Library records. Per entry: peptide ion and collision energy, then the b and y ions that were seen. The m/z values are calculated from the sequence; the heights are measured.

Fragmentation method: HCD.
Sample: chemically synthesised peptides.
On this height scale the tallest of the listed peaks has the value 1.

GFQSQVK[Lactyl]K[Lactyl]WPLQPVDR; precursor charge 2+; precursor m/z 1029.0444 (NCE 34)
175.1190 [1.00] "y1"
205.0972 [0.11] "b2"
486.2671 [0.54] "y4"
614.3256 [0.08] "y5"
647.3148 [0.12] "b6"
824.4625 [0.71] "y7"
1010.5418 [0.39] "y8"
1047.5469 [0.08] "b8"
1210.6578 [0.33] "y9"
1330.6790 [0.11] "b10"
1410.7739 [0.27] "y10"
1509.8424 [0.13] "y11"
1571.8217 [0.07] "b12"

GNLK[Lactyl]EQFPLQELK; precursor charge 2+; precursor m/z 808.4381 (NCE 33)
147.1128 [0.82] "y1"
285.1557 [1.00] "b3"
389.2395 [0.19] "y3"
485.2718 [0.38] "b4"
614.3144 [0.23] "b5"
614.3220 [0.23] "b10 2+"
874.5033 [0.31] "y7"
1002.5618 [0.32] "y8"
1131.6045 [0.75] "y9"

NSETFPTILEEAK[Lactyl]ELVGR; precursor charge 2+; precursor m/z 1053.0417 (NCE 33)
175.1190 [0.05] "y1"
202.0822 [0.20] "b2"
232.1404 [0.11] "y2"
331.1248 [0.12] "b3"
331.2088 [0.06] "y3"
432.1725 [0.10] "b4"
444.2929 [0.07] "y4"
573.3355 [0.06] "y5"
579.2409 [0.02] "b5"
763.9249 [0.02] "y13 2+"
773.4516 [0.06] "y6"
837.4590 [0.01] "y14 2+"
844.4887 [0.12] "y7"
973.5313 [0.13] "y8"
1102.5739 [0.23] "y9"
1215.6580 [0.39] "y10"
1328.7421 [0.11] "y11"
1429.7897 [0.09] "y12"
1526.8424 [1.00] "y13"
1673.9109 [0.09] "y14"
1774.9585 [0.04] "y15"

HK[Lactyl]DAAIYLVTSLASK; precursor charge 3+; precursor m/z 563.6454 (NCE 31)
147.1128 [0.37] "y1"
227.1082 [0.04] "b3 2+"
234.1448 [0.10] "y2"
262.6268 [0.02] "b4 2+"
298.1454 [0.12] "b5 2+"
305.1819 [0.24] "y3"
338.1823 [0.10] "b2"
353.2107 [0.06] "y7 2+"
354.6874 [0.02] "b6 2+"
418.2660 [0.14] "y4"
436.2191 [0.09] "b7 2+"
453.2092 [0.11] "b3"
492.7611 [0.03] "b8 2+"
505.2980 [0.33] "y5"
524.2463 [0.05] "b4"
542.2953 [0.03] "b9 2+"
583.3450 [0.06] "y11 2+"
595.2834 [0.82] "b5"
606.3457 [0.77] "y6"
676.3770 [0.01] "y13 2+"
705.4141 [0.62] "y7"
708.3675 [1.00] "b6"
818.4982 [0.25] "y8"
871.4308 [0.74] "b7"
981.5615 [0.10] "y9"
984.5149 [0.13] "b8"
1165.6827 [0.01] "y11"

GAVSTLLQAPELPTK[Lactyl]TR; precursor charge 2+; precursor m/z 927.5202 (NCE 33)
175.1190 [0.17] "y1"
228.1343 [0.09] "b3"
276.1666 [0.03] "y2"
315.1663 [0.06] "b4"
529.2980 [0.04] "b6"
642.3821 [0.06] "b7"
674.3832 [0.21] "y5"
787.4672 [0.16] "y6"
916.5098 [0.04] "y7"
1013.5626 [1.00] "y8"
1084.5997 [0.49] "y9"
1212.6583 [0.46] "y10"
1325.7423 [0.36] "y11"
1438.8264 [0.07] "y12"

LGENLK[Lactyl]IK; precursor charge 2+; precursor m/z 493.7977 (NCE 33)
147.1128 [0.16] "y1"
171.1128 [0.22] "b2"
260.1969 [0.15] "y2"
300.1554 [0.05] "b3"
414.1983 [0.12] "b4"
460.3130 [0.31] "y3"
527.2824 [0.03] "b5"
573.3970 [0.15] "y4"
687.4399 [0.27] "y5"
727.3985 [0.07] "b6"
816.4825 [0.23] "y6"
873.5040 [1.00] "y7"

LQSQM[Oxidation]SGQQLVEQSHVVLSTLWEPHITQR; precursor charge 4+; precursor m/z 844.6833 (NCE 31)
175.1190 [0.29] "y1"
242.1499 [0.57] "b2"
327.6877 [0.29] "y5 2+"
329.1819 [0.16] "b3"
356.1858 [0.06] "y8 3+"
376.2141 [0.38] "y6 2+"
404.2252 [0.17] "y3"
440.7354 [0.20] "y7 2+"
517.3093 [0.07] "y4"
533.7751 [0.18] "y8 2+"
604.2759 [0.02] "b5"
606.0003 [0.04] "y15 3+"
654.3682 [0.12] "y5"
740.8990 [0.04] "y12 2+"
751.4210 [1.00] "y6"
791.4289 [0.12] "y20 3+"
849.3992 [0.02] "b15 2+"
876.8013 [0.04] "y22 3+"
880.4636 [0.30] "y7"
898.9334 [0.07] "b16 2+"
908.4968 [0.12] "y15 2+"
924.8191 [0.06] "y24 3+"
952.0129 [0.02] "y16 2+"
1016.0422 [0.05] "y17 2+"
1066.5428 [0.42] "y8"
1080.5635 [0.09] "y18 2+"
1130.0977 [0.06] "y19 2+"
1179.6270 [0.14] "y9"
1186.6396 [0.06] "y20 2+"
1343.2090 [0.08] "y23 2+"
1367.7067 [0.03] "y11"
1460.2427 [0.04] "y25 2+"
1473.7002 [0.04] "b13"
1480.7906 [0.16] "y12"
1579.8591 [0.04] "y13"
1678.9275 [0.01] "y14"
1815.9865 [0.02] "y15"

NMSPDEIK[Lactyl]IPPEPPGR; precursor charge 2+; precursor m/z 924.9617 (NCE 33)
175.1190 [0.45] "y1"
246.0907 [0.12] "b2"
426.2459 [0.38] "y4"
749.3940 [1.00] "y7"
862.4781 [0.15] "y8"
1175.6783 [0.10] "y10"
1516.8005 [0.19] "y13"

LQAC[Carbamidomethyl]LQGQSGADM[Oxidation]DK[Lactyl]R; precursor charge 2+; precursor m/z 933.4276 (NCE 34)
175.1190 [0.35] "y1"
242.1499 [0.85] "b2"
313.1870 [0.41] "b3"
375.2350 [1.00] "y2"
490.2620 [0.08] "y3"
637.2974 [0.19] "y4"
697.3224 [0.02] "y12 2+"
752.3243 [0.10] "y5"
771.3818 [0.04] "b7"
823.3615 [0.05] "y6"
880.3829 [0.19] "y7"
967.4149 [0.37] "y8"
1095.4735 [0.07] "y9"
1152.4950 [0.61] "y10"
1280.5536 [0.27] "y11"
1393.6376 [0.13] "y12"

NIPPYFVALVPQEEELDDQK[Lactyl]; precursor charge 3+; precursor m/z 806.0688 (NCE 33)
110.0706 [0.12] "y1 2+"
228.1343 [0.45] "b2"
325.1870 [0.08] "b3"
651.7885 [0.54] "y10 2+"
831.4399 [0.07] "b7"
902.4771 [0.23] "b8"
948.4156 [0.09] "y7"
1077.4583 [0.38] "y8"
1205.5168 [0.09] "y9"
1302.5696 [1.00] "y10"

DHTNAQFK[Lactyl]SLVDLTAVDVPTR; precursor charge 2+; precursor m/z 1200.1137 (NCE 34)
175.1190 [0.28] "y1"
253.0931 [0.69] "b2"
354.1408 [0.27] "b3"
373.2194 [0.40] "y3"
468.1837 [0.12] "b4"
472.2878 [1.00] "y4"
539.2208 [0.29] "b5"
587.3148 [0.17] "y5"
667.2794 [0.27] "b6"
757.4203 [0.13] "y7"
814.3478 [0.18] "b7"
858.4680 [0.18] "y8"
971.5520 [0.44] "y9"
1014.4639 [0.10] "b8"
1086.5790 [0.32] "y10"
1101.4960 [0.07] "b9"
1185.6473 [0.23] "y11"
1214.5801 [0.06] "b10"
1298.7314 [0.16] "y12"
1313.6484 [0.06] "b11"
1385.7634 [0.46] "y13"
1428.6754 [0.08] "b12"
1585.8795 [0.26] "y14"
1732.9480 [0.28] "y15"
1861.0066 [0.05] "y16"
1932.0437 [0.06] "y17"

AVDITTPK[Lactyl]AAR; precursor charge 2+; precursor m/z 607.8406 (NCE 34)
171.1128 [0.25] "b2"
175.1190 [0.07] "y1"
246.1561 [0.02] "y2"
286.1397 [0.59] "b3"
307.6847 [0.06] "y5 2+"
317.1932 [0.03] "y3"
358.2085 [0.01] "y6 2+"
399.2238 [0.03] "b4"
408.7323 [0.01] "y7 2+"
500.2715 [0.03] "b5"
517.3093 [0.02] "y4"
614.3621 [0.57] "y5"
698.3719 [0.01] "b7"
715.4097 [0.36] "y6"
816.4574 [1.00] "y7"
929.5414 [0.22] "y8"
1044.5684 [0.64] "y9"
1143.6368 [0.01] "y10"